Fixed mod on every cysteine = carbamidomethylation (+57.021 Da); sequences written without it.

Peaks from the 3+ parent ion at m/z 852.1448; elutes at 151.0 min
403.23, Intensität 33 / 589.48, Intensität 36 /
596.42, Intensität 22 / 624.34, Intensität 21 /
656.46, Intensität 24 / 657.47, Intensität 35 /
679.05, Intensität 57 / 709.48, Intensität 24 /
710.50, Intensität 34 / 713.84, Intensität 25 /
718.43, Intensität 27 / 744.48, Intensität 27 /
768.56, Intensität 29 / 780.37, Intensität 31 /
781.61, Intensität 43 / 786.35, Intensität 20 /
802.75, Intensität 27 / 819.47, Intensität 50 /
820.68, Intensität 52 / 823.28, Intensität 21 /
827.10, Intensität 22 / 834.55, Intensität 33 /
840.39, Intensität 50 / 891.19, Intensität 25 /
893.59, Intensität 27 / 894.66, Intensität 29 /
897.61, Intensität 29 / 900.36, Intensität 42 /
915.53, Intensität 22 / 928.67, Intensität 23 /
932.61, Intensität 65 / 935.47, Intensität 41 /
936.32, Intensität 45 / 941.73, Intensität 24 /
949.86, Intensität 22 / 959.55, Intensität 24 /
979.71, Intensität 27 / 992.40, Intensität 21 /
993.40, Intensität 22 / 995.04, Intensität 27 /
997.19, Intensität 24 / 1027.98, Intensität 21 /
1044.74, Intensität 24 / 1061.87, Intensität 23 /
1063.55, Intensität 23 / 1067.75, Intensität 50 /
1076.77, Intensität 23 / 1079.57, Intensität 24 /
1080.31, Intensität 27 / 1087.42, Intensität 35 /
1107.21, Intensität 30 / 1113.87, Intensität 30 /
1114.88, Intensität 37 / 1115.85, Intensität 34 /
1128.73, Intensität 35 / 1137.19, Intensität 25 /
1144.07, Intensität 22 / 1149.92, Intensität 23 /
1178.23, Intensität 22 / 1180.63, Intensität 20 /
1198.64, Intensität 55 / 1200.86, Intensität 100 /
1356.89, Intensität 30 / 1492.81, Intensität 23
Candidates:
* WTSINALELGIPLTIITESVFAR[Label:13C(6)15N(4)] - fairly confident, 90%
Elemental formula: C112[13C]6H190N24[15N]4O34 | Precursor mass error: +1.7 ppm | Bonds covered: 9 of 22 | Protein: 6-phosphogluconate dehydrogenase, decarboxylating (gnd, Q931R3) | Precursor neutral mass: 2553.413 Da | Residues the ladder does not order: W1-A6, L9-I11, P12-I15, S19-V20, F21-R23
Fragment ions: y3 403.23, y5 589.48, y6 718.43, y7 819.47, y8 932.61, y12 1356.89, y12^2 679.05, y15^2 820.68, y17^2 941.73, b7 786.35, b8 915.53, b11 1198.64, b20^2 1076.77, b6-17 656.46, b7-18 768.56, b8-18 897.61, b11-18 1180.63, b20-18^2 or b10-18 1067.75

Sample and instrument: The specimen is from Staphylococcus aureus subsp. aureus str. Newman. Protease: trypsin. Fragmented by CID. The fragment scans are low resolution (about ±0.5 m/z).